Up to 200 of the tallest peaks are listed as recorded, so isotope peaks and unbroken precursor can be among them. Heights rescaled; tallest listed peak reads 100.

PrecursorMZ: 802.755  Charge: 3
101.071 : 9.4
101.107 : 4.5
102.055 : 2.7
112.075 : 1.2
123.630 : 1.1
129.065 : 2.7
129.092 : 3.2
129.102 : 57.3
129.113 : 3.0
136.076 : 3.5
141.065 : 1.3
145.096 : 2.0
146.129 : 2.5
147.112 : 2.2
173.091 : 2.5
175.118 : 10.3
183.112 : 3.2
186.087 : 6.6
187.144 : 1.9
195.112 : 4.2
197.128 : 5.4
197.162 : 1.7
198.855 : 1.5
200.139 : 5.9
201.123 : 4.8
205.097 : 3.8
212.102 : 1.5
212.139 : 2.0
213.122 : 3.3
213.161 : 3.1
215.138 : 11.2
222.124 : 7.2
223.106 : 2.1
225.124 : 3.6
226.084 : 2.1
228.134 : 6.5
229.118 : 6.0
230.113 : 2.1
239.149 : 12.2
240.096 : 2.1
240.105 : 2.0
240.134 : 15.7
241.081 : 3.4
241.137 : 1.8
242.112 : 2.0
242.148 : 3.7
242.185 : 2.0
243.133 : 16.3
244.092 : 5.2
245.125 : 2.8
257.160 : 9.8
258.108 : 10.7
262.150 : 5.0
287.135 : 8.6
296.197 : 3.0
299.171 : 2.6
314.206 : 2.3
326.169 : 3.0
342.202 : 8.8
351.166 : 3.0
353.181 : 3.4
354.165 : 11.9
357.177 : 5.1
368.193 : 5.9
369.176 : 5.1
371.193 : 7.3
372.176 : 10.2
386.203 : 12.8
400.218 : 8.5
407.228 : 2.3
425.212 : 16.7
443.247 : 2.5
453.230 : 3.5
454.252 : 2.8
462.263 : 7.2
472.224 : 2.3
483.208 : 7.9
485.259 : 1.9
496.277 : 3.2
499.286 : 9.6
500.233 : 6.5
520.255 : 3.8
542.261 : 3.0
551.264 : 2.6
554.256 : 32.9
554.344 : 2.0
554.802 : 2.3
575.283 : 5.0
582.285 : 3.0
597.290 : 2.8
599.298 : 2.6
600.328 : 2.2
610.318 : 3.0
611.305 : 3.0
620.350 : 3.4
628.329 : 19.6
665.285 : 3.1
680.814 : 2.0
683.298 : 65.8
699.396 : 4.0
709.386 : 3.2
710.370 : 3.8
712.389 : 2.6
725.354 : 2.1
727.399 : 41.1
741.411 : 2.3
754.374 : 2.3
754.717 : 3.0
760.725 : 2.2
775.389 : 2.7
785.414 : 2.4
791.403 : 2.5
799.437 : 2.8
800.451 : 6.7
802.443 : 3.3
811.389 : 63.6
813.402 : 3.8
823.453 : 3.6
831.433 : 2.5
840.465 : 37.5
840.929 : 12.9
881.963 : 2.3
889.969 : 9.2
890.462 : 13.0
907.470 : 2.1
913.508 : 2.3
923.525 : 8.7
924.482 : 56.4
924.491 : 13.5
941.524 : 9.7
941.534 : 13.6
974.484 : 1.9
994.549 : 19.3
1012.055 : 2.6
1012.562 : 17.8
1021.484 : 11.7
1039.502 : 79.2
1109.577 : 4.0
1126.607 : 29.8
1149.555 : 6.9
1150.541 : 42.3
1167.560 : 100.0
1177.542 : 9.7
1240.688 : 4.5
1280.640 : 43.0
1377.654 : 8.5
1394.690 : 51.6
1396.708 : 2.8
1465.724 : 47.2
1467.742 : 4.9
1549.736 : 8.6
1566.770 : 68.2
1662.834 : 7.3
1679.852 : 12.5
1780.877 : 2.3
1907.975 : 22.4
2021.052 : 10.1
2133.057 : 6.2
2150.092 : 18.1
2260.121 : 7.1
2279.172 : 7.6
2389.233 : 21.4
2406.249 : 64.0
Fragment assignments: [(175.12, "y1"), (262.15, "y2"), (425.21, "y3"), (554.26, "y4"), (683.30, "y5"), (811.39, "y6"), (924.48, "y7"), (1039.50, "y8"), (520.26, "y8^2"), (1167.56, "y9"), (1280.64, "y10"), (1394.69, "y11"), (1465.72, "y12"), (1566.77, "y13"), (1679.85, "y14"), (889.97, "y15^2"), (1907.98, "y16"), (2021.05, "y17"), (2150.09, "y18"), (257.16, "b2"), (386.20, "b3"), (499.29, "b4"), (628.33, "b5"), (727.40, "b6"), (941.53, "b8"), (1012.56, "b9"), (1126.61, "b10"), (620.35, "b11^2"), (245.13, "y2-NH3"), (665.29, "y5-H2O"), (1021.48, "y8-H2O"), (1149.56, "y9-H2O"), (1150.54, "y9-NH3"), (575.28, "y9-H2O^2"), (1377.65, "y11-NH3"), (1549.74, "y13-NH3"), (1662.83, "y14-NH3"), (831.43, "y14-H2O^2"), (2133.06, "y18-NH3"), (2260.12, "y19-H2O"), (239.15, "b2-H2O"), (240.13, "b2-NH3"), (368.19, "b3-H2O"), (369.18, "b3-NH3"), (610.32, "b5-H2O"), (611.31, "b5-NH3"), (709.39, "b6-H2O"), (710.37, "b6-NH3"), (823.45, "b7-NH3"), (923.53, "b8-H2O"), (462.26, "b8-H2O^2"), (994.55, "b9-H2O"), (1109.58, "b10-NH3"), (554.80, "b10-H2O^2"), (101.11, "a1"), (2406.25, "precursor"), (145.10, "int(TA-CO)"), (173.09, "int(TA)"), (186.09, "int(AN)"), (187.14, "int(LT-CO)"), (197.13, "int(LT-H2O)"), (200.14, "int(NI-CO)"), (201.12, "int(EV-CO)"), (213.16, "int(VL)"), (215.14, "int(LT)"), (225.12, "int(EL-H2O)"), (228.13, "int(NI)"), (229.12, "int(EV)"), (230.11, "int(QE-CO)"), (240.10, "int(QE-H2O)"), (242.15, "int(IQ)"), (242.19, "int(LK)"), (243.13, "int(EL)"), (244.09, "int(QD)"), (258.11, "int(QE)"), (287.14, "int(TAN)"), (296.20, "int(VLT-H2O)"), (299.17, "int(ANI)"), (314.21, "int(VLT)"), (342.20, "int(LEV)"), (353.18, "int(QEL-H2O)"), (354.17, "int(ELE-H2O)"), (357.18, "int(IQD)"), (371.19, "int(QEL)"), (372.18, "int(ELE)"), (400.22, "int(LTAN)"), (443.25, "int(EVLT)"), (500.23, "int(QELE)"), (101.07, "immonium Q"), (102.06, "immonium E"), (129.11, "immonium R"), (136.08, "immonium Y"), (241.14, "b2-NH3 13C")]
Proposed peptide: KQELEVLTANIQDLKEEYSR
P(correct): 99%
Modifications: none
Chemical formula: C104H172N28O37
Calculated mass: 2405.2438 Da
Matched intensity: 79%
Bonds covered: 18 of 19
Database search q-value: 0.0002

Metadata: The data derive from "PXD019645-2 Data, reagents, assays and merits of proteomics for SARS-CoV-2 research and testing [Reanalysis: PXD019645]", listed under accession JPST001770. The proteins had been digested by trypsin. Instrument: Orbitrap Fusion Lumos.